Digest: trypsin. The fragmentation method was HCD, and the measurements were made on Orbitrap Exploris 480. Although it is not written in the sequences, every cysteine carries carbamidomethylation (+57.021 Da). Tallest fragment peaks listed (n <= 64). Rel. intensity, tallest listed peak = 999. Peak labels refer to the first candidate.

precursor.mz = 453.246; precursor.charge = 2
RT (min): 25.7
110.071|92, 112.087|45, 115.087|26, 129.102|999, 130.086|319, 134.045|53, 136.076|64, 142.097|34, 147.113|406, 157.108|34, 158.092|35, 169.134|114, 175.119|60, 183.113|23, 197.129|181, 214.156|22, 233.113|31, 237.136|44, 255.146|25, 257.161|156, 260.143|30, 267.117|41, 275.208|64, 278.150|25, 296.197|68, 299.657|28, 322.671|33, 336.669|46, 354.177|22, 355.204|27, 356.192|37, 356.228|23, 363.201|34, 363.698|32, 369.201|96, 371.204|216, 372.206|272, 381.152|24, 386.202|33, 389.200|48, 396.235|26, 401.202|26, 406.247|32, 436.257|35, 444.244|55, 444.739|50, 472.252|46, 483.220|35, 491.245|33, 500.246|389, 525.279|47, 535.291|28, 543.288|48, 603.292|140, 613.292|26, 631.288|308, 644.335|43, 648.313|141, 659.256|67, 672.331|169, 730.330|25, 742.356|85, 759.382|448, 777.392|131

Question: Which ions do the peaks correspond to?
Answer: y1+ +K at 147.113 | y2+ +K at 275.208 | y3+ +M at 406.247 | y4+ +E at 535.291 | b3+ +RVD at 371.204 | b4+ +E at 500.246 | b5+ +M at 631.288 | b6+ +K at 759.382 | y1-H2O+ at 129.102 | y1-NH3+ at 130.086 | b3-NH3+ at 354.177 | b4-NH3+ at 483.220 | b6-NH3+ at 742.356 | a4+ at 472.252 | a5+ at 603.292 | precursor-H2O++ at 444.244 | precursor-NH3++ at 444.739 | immonium R-NH3 at 112.087

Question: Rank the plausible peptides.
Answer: RVDEMKK - 0.95

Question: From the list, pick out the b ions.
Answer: b3, b4, b5 and b6.

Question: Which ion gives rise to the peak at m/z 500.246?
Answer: m/z 500.246 is b4+: the first 4 residues (RVDE), charge 1+.

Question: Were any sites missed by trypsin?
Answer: Cleavage did not occur after R1 and K6; the total is 2.